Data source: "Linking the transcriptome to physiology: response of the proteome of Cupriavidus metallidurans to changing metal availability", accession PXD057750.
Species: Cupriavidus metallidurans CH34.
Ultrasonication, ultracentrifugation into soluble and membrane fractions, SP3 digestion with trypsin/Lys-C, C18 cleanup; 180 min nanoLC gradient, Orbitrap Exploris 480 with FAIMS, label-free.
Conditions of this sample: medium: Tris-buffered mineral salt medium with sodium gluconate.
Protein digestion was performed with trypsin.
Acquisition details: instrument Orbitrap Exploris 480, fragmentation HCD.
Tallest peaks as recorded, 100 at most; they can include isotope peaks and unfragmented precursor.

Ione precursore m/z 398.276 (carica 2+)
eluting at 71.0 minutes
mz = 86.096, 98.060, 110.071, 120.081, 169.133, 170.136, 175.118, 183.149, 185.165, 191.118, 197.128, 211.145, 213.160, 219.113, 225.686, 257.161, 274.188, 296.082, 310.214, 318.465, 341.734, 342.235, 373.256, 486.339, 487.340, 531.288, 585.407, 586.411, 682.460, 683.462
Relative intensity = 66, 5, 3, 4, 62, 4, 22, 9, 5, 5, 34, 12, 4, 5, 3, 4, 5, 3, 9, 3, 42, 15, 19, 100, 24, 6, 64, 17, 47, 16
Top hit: IPVLVVR - 0.99
PTMs: none | Formula: C38H70N10O8 | Theoretical neutral mass: 794.5378 Da | Share of listed intensity explained: 94% | Cleavages seen: 6 of 6 | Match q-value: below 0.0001 | Protein match: Universal stress protein (uspA5, Q1LMR8) | Position in protein: 135-141 | Species: Cupriavidus metallidurans | Observed mass: 794.537 Da | Residues the ladder does not order: none
Explained peaks:
* 86.096 = immonium L/I
* 169.133 = PV-CO internal
* 170.136 = PV-CO internal iso1
* 175.118 = y1
* 183.149 = a2
* 185.165 = VL-CO internal
* 197.128 = PV internal
* 211.145 = b2
* 213.160 = VL internal
* 257.161 = y2-NH3
* 274.188 = y2
* 310.214 = b3
* 341.734 = y6 2+
* 342.235 = y6 2+ iso1
* 373.256 = y3
* 486.339 = y4
* 487.340 = y4 iso1
* 585.407 = y5
* 586.411 = y5 iso1
* 682.460 = y6
* 683.462 = y6 iso1